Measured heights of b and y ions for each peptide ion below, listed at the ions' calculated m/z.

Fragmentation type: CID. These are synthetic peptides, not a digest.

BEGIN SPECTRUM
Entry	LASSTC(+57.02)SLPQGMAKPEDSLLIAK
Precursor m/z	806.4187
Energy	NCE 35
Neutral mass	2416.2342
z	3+
mass;norm. int.;Annotation
272.160;2;b3
444.318;2;y4
460.240;8;b5
493.282;8;y9^2
557.402;10;y5
592.848;8;y11^2
620.271;10;b6
644.434;15;y6
658.368;8;y12^2
686.879;35;y13^2
707.303;15;b7
716.850;30;b14^2
750.908;85;y14^2
759.461;18;y7
765.376;8;b15^2
799.435;70;y15^2
820.387;5;b8
855.977;15;y16^2
887.411;8;b17^2
888.504;5;y8
899.493;80;y17^2
917.440;5;b9
930.927;5;b18^2
979.508;95;y18^2
985.556;35;y9
987.469;8;b19^2
1030.032;55;y19^2
1044.011;2;b20^2
1045.498;8;b10
1073.548;45;y20^2
1100.553;8;b21^2
1102.520;5;b11
1113.651;5;y10
1117.064;100;y21^2
1136.072;8;b22^2
1152.582;8;y22^2
1233.560;2;b12
END SPECTRUM

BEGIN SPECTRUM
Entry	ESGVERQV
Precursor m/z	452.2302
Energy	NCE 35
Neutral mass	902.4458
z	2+
mass;norm. int.;Annotation
217.082;6;b2
246.145;6;y2
274.103;2;b3
315.682;10;y5^2
329.661;10;b6^2
344.193;12;y6^2
373.172;10;b4
387.709;6;y7^2
393.691;43;b7^2
402.246;100;y3
531.289;88;y4
630.357;4;y5
658.315;12;b6
687.378;14;y6
786.374;12;b7
END SPECTRUM

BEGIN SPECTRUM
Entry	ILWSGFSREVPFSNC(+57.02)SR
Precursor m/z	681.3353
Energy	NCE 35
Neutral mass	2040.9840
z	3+
mass;norm. int.;Annotation
227.175;4;b2
262.151;1;y2
268.616;1;y4^2
385.666;2;y6^2
413.255;3;b3
434.193;70;y7^2
474.259;2;b8^2
483.727;5;y8^2
500.287;6;b4
536.225;3;y4
538.780;21;b9^2
557.308;4;b5
588.314;100;b10^2
623.257;13;y5
626.299;3;y10^2
636.840;10;b11^2
669.815;12;y11^2
704.377;3;b6
710.375;2;b12^2
743.349;8;y12^2
753.891;4;b13^2
770.325;8;y6
771.860;13;y13^2
791.409;2;b7
810.912;2;b14^2
815.376;17;y14^2
867.378;99;y7
890.927;3;b15^2
908.415;85;y15^2
934.443;1;b16^2
947.510;1;b8
964.957;2;y16^2
966.446;1;y8
1076.552;17;b9
1175.621;25;b10
END SPECTRUM

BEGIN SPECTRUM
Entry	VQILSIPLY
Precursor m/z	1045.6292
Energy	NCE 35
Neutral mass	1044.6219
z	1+
mass;norm. int.;Annotation
341.218;3;b3
392.218;5;y3
454.302;5;b4
505.302;3;y4
541.334;9;b5
592.334;1;y5
654.419;100;b6
705.418;2;y6
751.471;3;b7
818.502;3;y7
864.555;10;b8
946.561;1;y8
END SPECTRUM

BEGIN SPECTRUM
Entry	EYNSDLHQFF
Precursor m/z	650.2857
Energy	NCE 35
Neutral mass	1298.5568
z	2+
mass;norm. int.;Annotation
293.113;15;b2
313.155;27;y2
407.156;12;b3
430.183;4;b7^2
441.213;10;y3
494.188;12;b4
504.233;23;y8^2
567.746;100;b9^2
578.272;77;y4
609.215;17;b5
691.356;46;y5
722.299;10;b6
806.383;56;y6
859.358;8;b7
893.415;62;y7
987.417;17;b8
1007.458;56;y8
1134.485;25;b9
END SPECTRUM

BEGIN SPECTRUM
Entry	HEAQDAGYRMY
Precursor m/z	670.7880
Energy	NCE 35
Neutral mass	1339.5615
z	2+
mass;norm. int.;Annotation
267.109;41;b2
313.122;2;y2
338.146;6;b3
355.149;1;b7^2
466.204;9;b4
469.223;10;y3
514.731;27;b9^2
537.737;1;y9^2
580.251;22;b10^2
581.231;55;b5
632.286;6;y4
652.269;23;b6
689.308;25;y5
709.290;4;b7
760.345;75;y6
872.353;7;b8
875.372;25;y7
1003.430;24;y8
1028.454;1;b9
1074.467;100;y9
1203.510;28;y10
END SPECTRUM

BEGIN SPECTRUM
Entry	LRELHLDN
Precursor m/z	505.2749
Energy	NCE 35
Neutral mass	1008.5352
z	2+
mass;norm. int.;Annotation
248.088;5;y2
270.192;2;b2
325.193;14;b5^2
361.172;4;y3
381.735;12;b6^2
399.235;5;b3
439.248;100;b7^2
448.733;10;y7^2
498.231;4;y4
512.319;6;b4
611.315;6;y5
649.378;29;b5
740.357;2;y6
762.462;14;b6
877.489;2;b7
END SPECTRUM

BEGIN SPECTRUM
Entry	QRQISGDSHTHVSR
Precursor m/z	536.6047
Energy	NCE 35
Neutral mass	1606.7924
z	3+
mass;norm. int.;Annotation
175.119;6;y1
262.151;13;y2
300.167;3;y5^2
361.219;10;y3
368.696;3;y6^2
412.212;100;y7^2
413.226;10;b3
436.715;3;b8^2
469.726;10;y8^2
498.278;55;y4
505.244;10;b9^2
526.310;19;b4
555.768;6;b10^2
599.326;45;y5
613.342;6;b5
624.297;13;b11^2
662.324;6;y12^2
670.363;6;b6
673.832;6;b12^2
717.348;16;b13^2
736.385;6;y6
740.374;6;y13^2
785.390;77;b7
823.417;3;y7
872.422;6;b8
END SPECTRUM

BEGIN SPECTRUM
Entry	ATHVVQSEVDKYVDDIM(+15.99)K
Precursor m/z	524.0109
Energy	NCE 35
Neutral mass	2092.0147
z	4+
mass;norm. int.;Annotation
294.148;2;y2
310.151;11;b3
318.677;16;b6^2
362.193;5;b7^2
407.232;7;y3
409.219;11;b4
414.541;9;y10^3
426.714;18;b8^2
450.213;5;y7^2
453.230;5;b12^3
476.248;16;b9^2
486.566;11;y12^3
508.288;14;b5
514.260;5;y8^2
571.774;23;y9^2
597.809;9;b11^2
621.308;100;y10^2
636.346;9;b6
637.286;23;y5
640.984;2;y16^3
679.341;18;b12^2
685.829;32;y11^2
723.378;5;b7
728.875;57;b13^2
736.355;7;y6
852.421;5;b8
899.418;2;y7
900.444;2;b16^2
END SPECTRUM

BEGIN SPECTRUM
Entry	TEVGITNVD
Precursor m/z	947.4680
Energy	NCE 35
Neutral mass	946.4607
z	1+
mass;norm. int.;Annotation
387.187;1;b4
448.204;8;y4
500.271;8;b5
561.288;2;y5
601.319;8;b6
618.309;7;y6
715.362;12;b7
717.378;24;y7
814.430;100;b8
END SPECTRUM

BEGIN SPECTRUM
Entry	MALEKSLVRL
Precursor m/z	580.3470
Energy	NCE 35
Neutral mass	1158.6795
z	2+
mass;norm. int.;Annotation
203.085;21;b2
287.157;1;b5^2
288.203;1;y2
316.169;31;b3
358.245;12;y6^2
422.766;8;y7^2
445.212;30;b4
479.308;86;y8^2
500.355;35;y4
514.800;56;b9^2
573.307;6;b5
587.388;100;y5
660.339;10;b6
715.482;89;y6
844.525;52;y7
957.609;14;y8
1028.646;7;y9
END SPECTRUM